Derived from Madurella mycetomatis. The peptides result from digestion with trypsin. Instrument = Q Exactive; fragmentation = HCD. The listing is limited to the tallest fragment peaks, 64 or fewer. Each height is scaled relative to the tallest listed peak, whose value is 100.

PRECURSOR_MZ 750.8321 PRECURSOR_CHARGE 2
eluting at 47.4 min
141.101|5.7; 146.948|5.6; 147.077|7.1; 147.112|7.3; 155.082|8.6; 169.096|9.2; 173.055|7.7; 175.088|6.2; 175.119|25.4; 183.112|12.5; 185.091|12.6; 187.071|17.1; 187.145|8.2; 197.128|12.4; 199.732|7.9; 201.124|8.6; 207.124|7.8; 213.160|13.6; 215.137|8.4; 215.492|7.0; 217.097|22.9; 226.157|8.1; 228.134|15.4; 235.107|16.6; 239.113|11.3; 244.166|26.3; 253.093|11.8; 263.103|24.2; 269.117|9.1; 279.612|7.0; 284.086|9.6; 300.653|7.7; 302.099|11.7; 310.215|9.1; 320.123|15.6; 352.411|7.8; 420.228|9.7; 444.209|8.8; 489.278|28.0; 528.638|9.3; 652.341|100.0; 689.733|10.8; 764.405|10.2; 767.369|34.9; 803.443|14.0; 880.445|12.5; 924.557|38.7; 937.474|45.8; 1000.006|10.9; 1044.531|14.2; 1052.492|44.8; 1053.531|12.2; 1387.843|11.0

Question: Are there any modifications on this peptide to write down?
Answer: No, none.

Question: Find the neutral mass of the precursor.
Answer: 1499.650 Da, from (m/z − 1.00728) × 2.

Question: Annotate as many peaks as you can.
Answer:
DG internal	173.06
y1+	175.12
LS-H2O internal	183.11
GE internal	187.07
LS internal	201.12
GGL internal	228.13
a2+	235.11
b2+	263.10
DGE-H2O internal	284.09
DGE internal	302.10
b3+	320.12
y5+	489.28
y6+	652.34
y7+	767.37
y8+	880.45
y9+	937.47
y10+	1052.49

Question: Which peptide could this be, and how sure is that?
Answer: {"FDGEDGLDYGGLSR": "99%"}

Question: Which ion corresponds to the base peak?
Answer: The peak at m/z 652.341 is the ion y6+, which here means the last 6 residues (YGGLSR), charge 1+.

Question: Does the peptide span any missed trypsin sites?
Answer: There are none.

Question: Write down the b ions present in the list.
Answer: b2 and b3.

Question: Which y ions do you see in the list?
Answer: y1, y5, y6, y7, y8, y9 and y10.